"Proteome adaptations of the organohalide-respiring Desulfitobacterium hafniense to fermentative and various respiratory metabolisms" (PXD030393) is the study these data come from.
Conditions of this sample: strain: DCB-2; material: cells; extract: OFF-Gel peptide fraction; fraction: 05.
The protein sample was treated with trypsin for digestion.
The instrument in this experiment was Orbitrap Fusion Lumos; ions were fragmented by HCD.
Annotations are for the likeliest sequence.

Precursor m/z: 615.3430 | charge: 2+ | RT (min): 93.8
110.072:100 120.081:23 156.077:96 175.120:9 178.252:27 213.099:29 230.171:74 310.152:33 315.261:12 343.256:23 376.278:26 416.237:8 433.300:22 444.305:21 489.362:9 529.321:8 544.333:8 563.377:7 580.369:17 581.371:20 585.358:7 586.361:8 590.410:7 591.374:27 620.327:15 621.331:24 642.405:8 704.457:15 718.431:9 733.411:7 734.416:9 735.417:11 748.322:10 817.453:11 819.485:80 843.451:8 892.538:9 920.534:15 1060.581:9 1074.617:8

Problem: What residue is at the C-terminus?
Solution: That is histidine (H).

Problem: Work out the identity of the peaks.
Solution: [(156.077, "y1 +H"), (213.099, "y2 +G"), (310.152, "y3 +P"), (343.256, "b1 +(tmt)-I"), (444.305, "b2 +T"), (591.374, "b3 +F"), (704.457, "b4 +L"), (819.485, "b5 +D"), (920.534, "b6 +T"), (1074.617, "b8 +PG"), (315.261, "a1"), (563.377, "a3"), (892.538, "a6"), (110.072, "Imm-H"), (120.081, "Imm-F"), (230.171, "whole tag")]

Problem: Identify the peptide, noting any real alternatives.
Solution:
#1 (tmt)-ITFLDTPGH | 99%

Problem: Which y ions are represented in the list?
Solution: y1, y2 and y3.

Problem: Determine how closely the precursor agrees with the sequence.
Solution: The m/z calculates to 615.3400, so the error is +4.9 ppm.

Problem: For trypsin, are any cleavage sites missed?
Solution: No site was missed.